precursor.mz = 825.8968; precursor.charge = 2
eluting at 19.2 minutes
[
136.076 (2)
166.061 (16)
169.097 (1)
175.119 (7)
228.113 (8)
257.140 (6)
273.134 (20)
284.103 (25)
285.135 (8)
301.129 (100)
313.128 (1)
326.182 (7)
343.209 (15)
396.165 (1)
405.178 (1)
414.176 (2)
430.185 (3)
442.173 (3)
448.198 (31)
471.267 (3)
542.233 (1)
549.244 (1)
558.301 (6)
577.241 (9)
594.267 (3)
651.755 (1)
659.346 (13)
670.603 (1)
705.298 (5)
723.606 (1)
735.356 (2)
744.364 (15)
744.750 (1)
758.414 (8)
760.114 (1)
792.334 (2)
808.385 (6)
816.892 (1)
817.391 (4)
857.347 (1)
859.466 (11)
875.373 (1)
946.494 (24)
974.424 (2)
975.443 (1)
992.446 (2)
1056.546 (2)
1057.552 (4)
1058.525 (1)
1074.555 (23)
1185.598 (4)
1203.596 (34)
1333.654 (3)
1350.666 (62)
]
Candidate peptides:
- YHFEQSTVTSQPAR [99%]
Mods: none | Formula: C72H107N21O24 | Error: -0.4 ppm | Matched intensity: 84% | Bond coverage: 12 of 13 | Measured neutral mass: 1649.779 Da | Residues the ladder does not order: P12-A13
Assignments:
b2 301.129
y12 1350.666
y11 1203.596
b3 448.198
y9 946.494
y10 1074.555
a2 273.134
y13^2+ 744.364
y3 343.209
y6 659.346
y8 859.466
b4 577.241
y7 758.414
internal HF 285.135
y3-NH3 326.182
y1 175.119
internal HF-CO 257.140
y5 558.301
b5 705.298
prec-NH3^2+ 817.391
y4 471.267
b3-H2O 430.185
internal HFE 414.176
b8 992.446
b6 792.334
y10-H2O 1056.546
Y immonium 136.076
y13-H2O^2+ 735.356
a4 549.244
internal HFE-H2O 396.165
internal FEQ 405.178
b7-H2O 875.373
internal HFEQ 542.233
internal PA 169.097
prec-H2O^2+ 816.892

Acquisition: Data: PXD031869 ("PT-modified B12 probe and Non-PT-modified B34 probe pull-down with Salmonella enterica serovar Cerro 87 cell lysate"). Organism: Salmonella enterica subsp. enterica serovar Cerro. Sample conditions: strain: Cerro 87; material: cell lysate pull-down; medium: LB; treatment: PT-modified DNA probe B12 pull-down. Protein cleavage by trypsin. Note that the instrument was Q Exactive.